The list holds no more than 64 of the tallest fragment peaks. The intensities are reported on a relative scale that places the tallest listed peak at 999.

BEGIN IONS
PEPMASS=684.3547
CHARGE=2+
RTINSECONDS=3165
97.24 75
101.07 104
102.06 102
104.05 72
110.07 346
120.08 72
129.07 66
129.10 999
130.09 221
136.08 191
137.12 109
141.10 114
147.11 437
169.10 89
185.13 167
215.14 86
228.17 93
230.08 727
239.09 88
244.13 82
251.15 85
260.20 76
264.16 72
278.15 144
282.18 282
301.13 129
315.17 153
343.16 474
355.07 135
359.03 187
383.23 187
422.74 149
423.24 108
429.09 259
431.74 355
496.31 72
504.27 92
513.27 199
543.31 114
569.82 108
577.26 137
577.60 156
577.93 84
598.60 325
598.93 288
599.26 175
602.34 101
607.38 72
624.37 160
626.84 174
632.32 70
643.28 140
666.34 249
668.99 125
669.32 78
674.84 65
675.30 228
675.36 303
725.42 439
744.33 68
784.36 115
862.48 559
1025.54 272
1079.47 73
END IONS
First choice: DNLYHTQLTPR[+10.0083] (prob. 99%)
Calculated mass: 1366.6869 Da; Backbone bonds with an ion: 10 of 10; From protein: Phosphatidylinositol glycan anchor biosynthesis class T (PIG-T, Q9W3G0)
Fragment ions:
185.13 y1+
282.18 y2+
383.23 y3+
496.31 y4+
624.37 y5+
725.42 y6+
862.48 y7+
431.74 y7++
1025.54 y8+
513.27 y8++
569.82 y9++
626.84 y10++
230.08 b2+
343.16 b3+
643.28 b5+
744.33 b6+
422.74 y7-H2O++
504.27 y8-H2O++
315.17 a3+
215.14 int LT
301.13 int YH
101.07 imm Q
110.07 imm H
136.08 imm Y

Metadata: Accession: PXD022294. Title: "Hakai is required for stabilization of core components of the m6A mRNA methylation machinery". Species sampled: Drosophila melanogaster. Experimental condition: strain: S2R+; material: cells; silac mix: Hakai knockdown (heavy) vs lacZ control knockdown (light), forward. Protein cleavage by trypsin. Note that the data were acquired on Q Exactive Plus with HCD fragmentation.